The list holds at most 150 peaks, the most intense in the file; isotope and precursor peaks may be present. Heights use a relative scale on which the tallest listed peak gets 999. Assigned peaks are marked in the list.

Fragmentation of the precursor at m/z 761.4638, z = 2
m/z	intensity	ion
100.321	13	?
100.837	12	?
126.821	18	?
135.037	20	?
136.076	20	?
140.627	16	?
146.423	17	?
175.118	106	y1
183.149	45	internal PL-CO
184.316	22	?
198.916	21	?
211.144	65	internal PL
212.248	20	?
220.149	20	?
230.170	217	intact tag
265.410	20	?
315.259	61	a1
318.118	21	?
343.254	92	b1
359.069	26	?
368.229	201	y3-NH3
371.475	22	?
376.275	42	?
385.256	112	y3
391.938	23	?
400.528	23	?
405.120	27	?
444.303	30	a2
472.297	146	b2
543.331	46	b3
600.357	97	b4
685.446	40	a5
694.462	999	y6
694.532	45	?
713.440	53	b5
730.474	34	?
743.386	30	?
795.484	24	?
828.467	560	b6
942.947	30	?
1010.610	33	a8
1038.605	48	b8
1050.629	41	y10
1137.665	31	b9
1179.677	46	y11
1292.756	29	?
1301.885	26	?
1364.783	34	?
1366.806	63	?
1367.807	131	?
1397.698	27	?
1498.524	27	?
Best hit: [TMT6plex]-LEAGLDPLVPLR [99%]
Monoisotopic mass: 1520.9129 Da
Mass error: +0.1 ppm
Backbone bonds with an ion: 9 of 11
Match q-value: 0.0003

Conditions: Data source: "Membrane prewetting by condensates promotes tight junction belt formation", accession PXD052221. Source species: Canis lupus familiaris. Experimental condition: strain: MDCK-II. Cleavage enzyme: trypsin. Which instrument? Orbitrap Fusion Lumos.